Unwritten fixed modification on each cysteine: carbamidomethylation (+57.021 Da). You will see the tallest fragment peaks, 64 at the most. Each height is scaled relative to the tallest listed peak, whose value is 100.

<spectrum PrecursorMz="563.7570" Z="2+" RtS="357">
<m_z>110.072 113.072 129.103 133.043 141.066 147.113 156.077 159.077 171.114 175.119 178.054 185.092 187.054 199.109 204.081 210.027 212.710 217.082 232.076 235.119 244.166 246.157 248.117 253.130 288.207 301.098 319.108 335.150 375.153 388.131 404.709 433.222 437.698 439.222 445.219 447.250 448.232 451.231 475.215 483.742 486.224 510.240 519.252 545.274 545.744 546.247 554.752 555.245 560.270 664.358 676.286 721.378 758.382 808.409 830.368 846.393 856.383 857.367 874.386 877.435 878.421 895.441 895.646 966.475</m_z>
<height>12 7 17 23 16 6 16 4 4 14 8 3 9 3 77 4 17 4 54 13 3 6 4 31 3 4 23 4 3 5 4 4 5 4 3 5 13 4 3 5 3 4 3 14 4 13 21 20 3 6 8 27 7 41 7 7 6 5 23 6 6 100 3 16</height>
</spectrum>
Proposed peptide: CASSGGRPTPH
Reliability: 99%
Bond coverage: 8 of 10
Measured neutral mass: 1125.499 Da
Termini: one end was not made by the enzyme
Fragment assignments: [(110.07, "immonium H"), (133.04, "a1"), (141.07, "internal AS-H2O"), (156.08, "y1"), (159.08, "internal AS"), (171.11, "internal PT-CO"), (199.11, "internal PT"), (204.08, "a2"), (232.08, "b2"), (235.12, "y2-H2O"), (253.13, "y2"), (301.10, "b3-H2O"), (319.11, "b3"), (388.13, "b4-H2O"), (404.71, "y8++"), (433.22, "y4-H2O"), (437.70, "b9++"), (439.22, "y9-H2O++"), (451.23, "y4"), (483.74, "y10++"), (486.22, "b10++"), (554.75, "prec-H2O++"), (555.25, "prec-NH3++"), (664.36, "y6"), (676.29, "b7"), (721.38, "y7"), (808.41, "y8"), (846.39, "a9"), (856.38, "b9-H2O"), (857.37, "b9-NH3"), (874.39, "b9"), (877.44, "y9-H2O"), (878.42, "y9-NH3"), (895.44, "y9"), (966.48, "y10")]

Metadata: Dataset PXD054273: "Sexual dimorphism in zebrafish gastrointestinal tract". Species of origin: Danio rerio. Experimental condition: material: gastrointestinal tract. The protease here was trypsin. The mass spectrometer used was Q Exactive HF, with HCD as the fragmentation method.